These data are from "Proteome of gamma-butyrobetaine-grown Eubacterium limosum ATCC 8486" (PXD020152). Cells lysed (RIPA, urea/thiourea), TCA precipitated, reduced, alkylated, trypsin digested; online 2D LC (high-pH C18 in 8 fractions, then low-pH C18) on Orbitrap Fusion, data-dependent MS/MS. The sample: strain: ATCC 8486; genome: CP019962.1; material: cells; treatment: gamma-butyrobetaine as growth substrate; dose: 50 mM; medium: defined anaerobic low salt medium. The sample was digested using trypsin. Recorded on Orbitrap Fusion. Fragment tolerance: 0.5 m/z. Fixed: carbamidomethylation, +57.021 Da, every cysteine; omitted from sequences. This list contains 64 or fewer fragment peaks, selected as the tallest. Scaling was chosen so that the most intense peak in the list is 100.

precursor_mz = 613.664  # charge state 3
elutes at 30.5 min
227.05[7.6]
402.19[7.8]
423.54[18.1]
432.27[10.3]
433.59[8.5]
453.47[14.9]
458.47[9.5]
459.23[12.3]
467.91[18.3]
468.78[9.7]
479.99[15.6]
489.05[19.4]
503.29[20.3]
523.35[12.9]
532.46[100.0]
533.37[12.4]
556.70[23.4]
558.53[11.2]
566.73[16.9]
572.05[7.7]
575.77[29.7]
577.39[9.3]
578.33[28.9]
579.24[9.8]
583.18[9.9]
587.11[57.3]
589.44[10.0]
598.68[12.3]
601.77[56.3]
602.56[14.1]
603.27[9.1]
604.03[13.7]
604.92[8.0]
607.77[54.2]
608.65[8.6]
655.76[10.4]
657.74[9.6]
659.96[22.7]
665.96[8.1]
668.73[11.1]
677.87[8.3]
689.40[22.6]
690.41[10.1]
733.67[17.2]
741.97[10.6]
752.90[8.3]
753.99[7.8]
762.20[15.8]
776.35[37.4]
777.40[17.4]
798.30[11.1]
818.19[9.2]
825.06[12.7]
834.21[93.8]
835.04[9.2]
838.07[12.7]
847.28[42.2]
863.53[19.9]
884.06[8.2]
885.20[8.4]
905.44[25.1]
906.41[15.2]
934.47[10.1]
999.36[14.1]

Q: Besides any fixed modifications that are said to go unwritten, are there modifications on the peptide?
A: The answer is no.

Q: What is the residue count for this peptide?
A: Number of residues: 18.

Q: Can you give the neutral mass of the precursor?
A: 1837.970 Da, obtained as 3 × (m/z − 1.00728).

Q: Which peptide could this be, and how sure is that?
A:
* ATALQHAGLAESSVWGLK, probability 99%

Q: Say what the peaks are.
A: {"227.05": "b3-NH3", "432.27": "b9++", "467.91": "b10++", "503.29": "y4", "532.46": "b11++", "575.77": "b12++", "607.77": "precursor-H2O+++", "659.96": "b14-H2O++", "677.87": "y13++", "689.40": "y6", "690.41": "y6 M+1", "741.97": "y14++", "752.90": "b15-H2O++", "776.35": "y7", "777.40": "y7 M+1", "834.21": "y16++", "838.07": "b17-H2O++", "847.28": "b17++", "863.53": "b9", "905.44": "y8", "906.41": "y8 M+1", "934.47": "b10"}

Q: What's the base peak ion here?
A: The ion observed at m/z 532.46 is b11++. It represents the first 11 residues (ATALQHAGLAE), charge 2+.

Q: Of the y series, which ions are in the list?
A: y4, y6, y7, y8, y13, y14 and y16.